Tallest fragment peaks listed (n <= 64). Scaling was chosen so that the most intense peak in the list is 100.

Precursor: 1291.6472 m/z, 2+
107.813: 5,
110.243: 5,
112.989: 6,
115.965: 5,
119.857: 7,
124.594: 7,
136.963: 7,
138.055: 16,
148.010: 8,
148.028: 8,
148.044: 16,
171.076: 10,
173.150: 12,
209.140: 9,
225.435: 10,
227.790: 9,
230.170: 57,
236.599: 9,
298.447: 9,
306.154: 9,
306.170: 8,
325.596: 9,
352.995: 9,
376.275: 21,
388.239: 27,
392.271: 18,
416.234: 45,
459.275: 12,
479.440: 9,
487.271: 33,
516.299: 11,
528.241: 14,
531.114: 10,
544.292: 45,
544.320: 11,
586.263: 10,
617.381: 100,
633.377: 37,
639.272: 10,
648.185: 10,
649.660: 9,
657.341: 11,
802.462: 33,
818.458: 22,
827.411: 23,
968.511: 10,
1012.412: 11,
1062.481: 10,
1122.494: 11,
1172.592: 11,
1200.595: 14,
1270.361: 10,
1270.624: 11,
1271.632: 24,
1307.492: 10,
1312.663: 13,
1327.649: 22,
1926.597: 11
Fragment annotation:
* 376.275 = y1 +K(tmt)
* 617.381 = y4 +P(ox)GA
* 802.462 = y6 +GQ
* 1312.663 = y12
* 416.234 = b2 +(tmt)-GE
* 487.271 = b3 +A
* 544.292 = b4 +G
* 657.341 = b5 +P(ox)
* 827.411 = b7 +P(ox)G
* 1270.624 = b12
* 1327.649 = b13 +G
* 388.239 = a2
* 459.275 = a3
* 516.299 = a4
* 171.076 = GP(ox) internal
* 230.170 = whole tag
Putative peptide: (tmt)-GEAGP(ox)P(ox)GPAGFAGPP(ox)GADGQP(ox)GAK(tmt) 35% / none of these 65%

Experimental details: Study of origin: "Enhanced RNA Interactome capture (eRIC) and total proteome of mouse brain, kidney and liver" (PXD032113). The sample was obtained from Mus musculus. Experimental condition: strain: C57BL/6J; genotype: wild type. The proteins had been digested by trypsin. MS instrument: Orbitrap Fusion Lumos.